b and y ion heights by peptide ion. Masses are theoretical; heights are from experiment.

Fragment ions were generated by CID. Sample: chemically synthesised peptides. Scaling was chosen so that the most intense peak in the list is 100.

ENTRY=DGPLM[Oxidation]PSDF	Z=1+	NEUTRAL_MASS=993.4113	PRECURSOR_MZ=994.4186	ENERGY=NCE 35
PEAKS
mz 383.193; h 3; label b4
mz 465.198; h 35; label y4
mz 530.228; h 100; label b5
mz 612.233; h 18; label y5
mz 627.281; h 2; label b6
mz 714.313; h 7; label b7
mz 725.317; h 2; label y6
mz 822.370; h 28; label y7
mz 829.340; h 35; label b8
mz 879.392; h 11; label y8

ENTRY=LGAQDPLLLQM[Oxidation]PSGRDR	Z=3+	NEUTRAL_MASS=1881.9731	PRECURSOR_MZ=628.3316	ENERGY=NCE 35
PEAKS
mz 242.150; h 3; label b3
mz 370.208; h 5; label b4
mz 417.698; h 2; label y7++
mz 481.727; h 3; label y8++
mz 485.235; h 16; label b5
mz 538.269; h 11; label y9++
mz 582.288; h 1; label b6
mz 594.811; h 5; label y10++
mz 651.353; h 3; label y11++
mz 695.372; h 2; label b7
mz 699.880; h 100; label y12++
mz 757.393; h 68; label y13++
mz 808.456; h 4; label b8
mz 821.422; h 32; label y14++
mz 854.938; h 6; label b16++
mz 856.941; h 27; label y15++
mz 885.452; h 48; label y16++

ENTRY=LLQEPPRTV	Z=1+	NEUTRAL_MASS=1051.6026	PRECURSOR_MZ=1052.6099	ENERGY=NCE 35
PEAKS
mz 375.235; h 3; label y3
mz 472.288; h 2; label y4
mz 569.341; h 100; label y5
mz 581.329; h 1; label b5
mz 698.383; h 2; label y6
mz 826.442; h 2; label y7
mz 834.483; h 13; label b7
mz 935.531; h 6; label b8
mz 939.526; h 2; label y8

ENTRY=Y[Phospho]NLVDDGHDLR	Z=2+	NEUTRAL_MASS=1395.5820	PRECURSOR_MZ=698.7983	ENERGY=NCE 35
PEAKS
mz 288.203; h 49; label y2
mz 356.672; h 2; label y6++
mz 358.080; h 34; label b2
mz 403.230; h 9; label y3
mz 414.186; h 2; label y7++
mz 463.720; h 4; label y8++
mz 471.164; h 72; label b3
mz 520.262; h 19; label y9++
mz 540.289; h 7; label y4
mz 555.200; h 1; label b9++
mz 570.232; h 16; label b4
mz 577.283; h 9; label y10++
mz 597.310; h 35; label y5
mz 685.259; h 7; label b5
mz 712.337; h 33; label y6
mz 800.286; h 5; label b6
mz 827.364; h 100; label y7
mz 857.308; h 1; label b7
mz 926.433; h 49; label y8
mz 994.367; h 10; label b8
mz 1039.517; h 12; label y9
mz 1109.394; h 54; label b9
mz 1153.560; h 1; label y10
mz 1222.478; h 9; label b10

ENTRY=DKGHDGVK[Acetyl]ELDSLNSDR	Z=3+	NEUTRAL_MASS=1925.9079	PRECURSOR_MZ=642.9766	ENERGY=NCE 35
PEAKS
mz 189.093; h 3; label y3++
mz 244.129; h 4; label b2
mz 246.114; h 3; label y4++
mz 290.146; h 3; label y2
mz 301.151; h 2; label b3
mz 302.656; h 6; label y5++
mz 346.172; h 2; label y6++
mz 355.167; h 4; label b7++
mz 377.178; h 15; label y3
mz 438.210; h 12; label b4
mz 440.220; h 41; label b8++
mz 460.228; h 5; label y8++
mz 491.221; h 73; label y4
mz 504.741; h 62; label b9++
mz 524.749; h 2; label y9++
mz 553.237; h 20; label b5
mz 561.283; h 66; label b10++
mz 604.305; h 36; label y5
mz 610.258; h 50; label b6
mz 618.796; h 62; label b11++
mz 659.336; h 1; label y11++
mz 662.312; h 24; label b12++
mz 687.847; h 7; label y12++
mz 691.337; h 71; label y6
mz 709.326; h 31; label b7
mz 718.854; h 45; label b13++
mz 745.360; h 10; label y13++
mz 775.876; h 24; label b14++
mz 806.364; h 100; label y7
mz 813.890; h 1; label y14++
mz 819.392; h 8; label b15++
mz 842.400; h 23; label y15++
mz 876.905; h 8; label b16++
mz 879.432; h 13; label b8
mz 906.448; h 2; label y16++
mz 919.448; h 34; label y8
mz 1008.474; h 13; label b9
mz 1048.491; h 25; label y9
mz 1121.559; h 3; label b10
mz 1218.596; h 2; label y10
mz 1236.585; h 2; label b11